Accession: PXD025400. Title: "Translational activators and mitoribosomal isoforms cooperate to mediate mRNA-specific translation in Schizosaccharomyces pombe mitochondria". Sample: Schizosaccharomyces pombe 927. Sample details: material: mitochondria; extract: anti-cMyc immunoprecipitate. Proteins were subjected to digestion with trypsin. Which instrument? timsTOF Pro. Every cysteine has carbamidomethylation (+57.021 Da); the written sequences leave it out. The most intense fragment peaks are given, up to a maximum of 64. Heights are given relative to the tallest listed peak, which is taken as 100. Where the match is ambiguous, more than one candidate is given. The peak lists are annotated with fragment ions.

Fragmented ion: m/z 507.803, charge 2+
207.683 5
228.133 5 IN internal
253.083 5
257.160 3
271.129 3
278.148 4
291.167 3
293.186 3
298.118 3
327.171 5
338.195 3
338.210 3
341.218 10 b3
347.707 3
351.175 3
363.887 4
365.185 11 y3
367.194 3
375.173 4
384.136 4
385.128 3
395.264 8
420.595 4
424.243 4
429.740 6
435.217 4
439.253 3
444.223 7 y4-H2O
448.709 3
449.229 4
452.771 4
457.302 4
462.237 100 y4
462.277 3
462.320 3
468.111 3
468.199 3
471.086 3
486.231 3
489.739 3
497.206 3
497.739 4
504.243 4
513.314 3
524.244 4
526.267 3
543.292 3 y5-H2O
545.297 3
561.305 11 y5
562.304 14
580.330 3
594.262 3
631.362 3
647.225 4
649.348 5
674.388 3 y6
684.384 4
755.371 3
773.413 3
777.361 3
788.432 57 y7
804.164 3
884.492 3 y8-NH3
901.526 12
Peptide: LINLVPSMK
How sure: firm, 99%
Mods: none | Elemental formula: C46H83N11O12S | Monoisotopic mass: 1013.5943 Da | Share of listed intensity explained: 51% | Backbone bonds with an ion: 5 of 8 | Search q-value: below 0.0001 | From protein: ABC1 family protein C21C3.03, mitochondrial (SPBC21C3.03, Q9P7M0) | Protein's organism: Schizosaccharomyces pombe